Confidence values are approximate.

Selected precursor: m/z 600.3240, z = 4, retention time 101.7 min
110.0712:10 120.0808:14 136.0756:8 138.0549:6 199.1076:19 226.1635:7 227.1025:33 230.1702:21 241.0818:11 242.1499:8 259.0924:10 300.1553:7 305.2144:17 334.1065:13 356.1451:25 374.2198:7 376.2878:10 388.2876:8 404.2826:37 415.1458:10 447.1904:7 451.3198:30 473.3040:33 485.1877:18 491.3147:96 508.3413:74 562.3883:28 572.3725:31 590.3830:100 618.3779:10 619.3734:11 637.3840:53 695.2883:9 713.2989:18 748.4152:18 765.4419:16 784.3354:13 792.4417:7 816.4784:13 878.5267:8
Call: [+304.2071]-VSVPEEELDAM[+15.9949]LQEGK[+304.2071] (confidence 99%)
Formula: C91[13C]14H174N20[15N]4O36S; Mass error: +3.1 ppm; Matched intensity: 87%; Bond coverage: 9 of 15; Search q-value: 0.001; Species: Homo sapiens; Residues whose order the peaks leave open: P4-E5, E6-M11
Ion assignments: y1 +K[+304.2071] at 451.3198 | y1(2+) at 226.1635 | y2 +G at 508.3413 | y3 +E at 637.3840 | y4 +Q at 765.4419 | y5 +L at 878.5267 | b1 +[+304.2071]-V at 404.2826 | b2 +S at 491.3147 | b3 +V at 590.3830 | b5 +PE at 816.4784 | y3-18 at 619.3734 | y4-17 at 748.4152 | y4-18(2+) at 374.2198 | b2-18 at 473.3040 | b3-18 at 572.3725 | a1 at 376.2878 | a3 at 562.3883 | internal-PE-28 at 199.1076 | internal-PE at 227.1025 | internal-EE-18 at 241.0818 | internal-LQ at 242.1499 | internal-EE at 259.0924 | internal-LDA at 300.1553 | internal-DAM[+15.9949] at 334.1065 | internal-PEE at 356.1451 | internal-LDAM[+15.9949] at 447.1904 | internal-PEEE at 485.1877 | internal-PEEELD at 713.2989 | intact tag at 305.2144

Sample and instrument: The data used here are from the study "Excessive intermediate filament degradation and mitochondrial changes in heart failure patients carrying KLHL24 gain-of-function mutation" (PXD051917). The sample was sourced from Homo sapiens. Proteins were proteolysed with trypsin. MS instrument: Orbitrap Exploris 480 | fragmentation: HCD.